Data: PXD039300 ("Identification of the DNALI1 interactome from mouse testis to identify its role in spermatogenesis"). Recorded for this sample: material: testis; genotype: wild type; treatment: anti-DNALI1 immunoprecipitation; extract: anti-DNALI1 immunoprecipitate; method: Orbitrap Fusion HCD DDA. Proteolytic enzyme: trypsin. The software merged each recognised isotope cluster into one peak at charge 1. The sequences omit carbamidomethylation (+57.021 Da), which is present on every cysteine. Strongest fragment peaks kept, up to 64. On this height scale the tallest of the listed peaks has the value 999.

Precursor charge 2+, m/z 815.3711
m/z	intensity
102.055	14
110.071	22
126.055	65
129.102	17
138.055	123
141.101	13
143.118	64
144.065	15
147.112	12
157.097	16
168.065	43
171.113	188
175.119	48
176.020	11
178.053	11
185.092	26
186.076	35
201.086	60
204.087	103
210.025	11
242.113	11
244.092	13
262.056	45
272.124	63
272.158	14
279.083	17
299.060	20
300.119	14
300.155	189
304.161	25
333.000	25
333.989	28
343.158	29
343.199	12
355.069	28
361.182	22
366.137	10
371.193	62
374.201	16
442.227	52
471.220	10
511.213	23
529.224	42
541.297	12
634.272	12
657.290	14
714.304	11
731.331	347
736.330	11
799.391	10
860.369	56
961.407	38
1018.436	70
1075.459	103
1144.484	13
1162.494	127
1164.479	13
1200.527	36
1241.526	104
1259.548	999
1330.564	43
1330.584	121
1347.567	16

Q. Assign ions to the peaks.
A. 102.055 is immonium E; 143.118 is a2; 157.097 is internal PS-CO; 171.113 is b2; 175.119 is y1; 185.092 is internal PS; 201.086 is internal AE; 242.113 is internal PSG; 272.124 is internal AEA; 272.158 is a3; 300.155 is b3; 304.161 is y2; 343.199 is a4; 361.182 is y3; 371.193 is b4; 529.224 is y11-H2O^2+; 634.272 is y6; 657.290 is y14-NH3^2+; 714.304 is y7-NH3; 731.331 is y7; 860.369 is y8; 1018.436 is y10; 1075.459 is y11; 1144.484 is y12-H2O; 1162.494 is y12; 1241.526 is y13-H2O; 1259.548 is y13; 1330.584 is y14

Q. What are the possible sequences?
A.
* VAEAPSGGTEPGSEGER: 99%

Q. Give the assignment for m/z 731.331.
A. The m/z 731.331 peak is y7, meaning the last 7 residues (PGSEGER), charge 1+.